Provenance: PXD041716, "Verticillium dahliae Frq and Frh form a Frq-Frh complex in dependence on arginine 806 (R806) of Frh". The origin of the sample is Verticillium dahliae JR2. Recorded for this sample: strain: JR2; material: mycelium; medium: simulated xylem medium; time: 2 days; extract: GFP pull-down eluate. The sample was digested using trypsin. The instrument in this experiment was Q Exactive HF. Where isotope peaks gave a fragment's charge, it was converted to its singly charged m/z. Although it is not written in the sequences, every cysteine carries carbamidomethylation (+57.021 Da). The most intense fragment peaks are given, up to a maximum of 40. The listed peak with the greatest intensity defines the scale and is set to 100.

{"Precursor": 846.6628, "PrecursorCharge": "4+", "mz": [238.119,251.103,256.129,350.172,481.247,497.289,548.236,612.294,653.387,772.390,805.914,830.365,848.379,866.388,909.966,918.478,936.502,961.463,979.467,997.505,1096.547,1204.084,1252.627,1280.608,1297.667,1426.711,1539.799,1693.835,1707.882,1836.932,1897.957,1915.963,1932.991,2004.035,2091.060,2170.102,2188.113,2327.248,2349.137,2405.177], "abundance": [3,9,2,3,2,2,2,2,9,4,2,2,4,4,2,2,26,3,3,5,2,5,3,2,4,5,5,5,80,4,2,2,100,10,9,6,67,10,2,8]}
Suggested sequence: SYVSEAQTLGCPSAPQPAIEVFDAPDRPQPR - 0.99
Molecular formula: C147H227N41O49S; Calculated mass: 3382.6252 Da; Error: -0.9 ppm; Residues whose order the peaks leave open: S1-Y2, S4-T8, G10-C11, V21-D23, A24-D26, P28-R31
Peaks accounted for: y4 (497.29), y5 +R (653.39), y8 +APD (936.50), y11 +VFD (1297.67), y12 +E (1426.71), y13 +I (1539.80), y14 2+ +A (805.91), y15 +P (1707.88), y16 2+ +Q (918.48), y17 +P (1932.99), y18 +A (2004.04), y19 +S (2091.06), y20 +P (2188.11), y22 +GC (2405.18), b2 +SY (251.10), b3 +V (350.17), b8 (866.39), b9 +L (979.47), y16-NH3 2+ (909.97), y17-NH3 (1915.96), y20-H2O (2170.10), b5-H2O (548.24), b8-H2O (848.38), b9-H2O (961.46), internal PSA-H2O (238.12), internal PSA (256.13)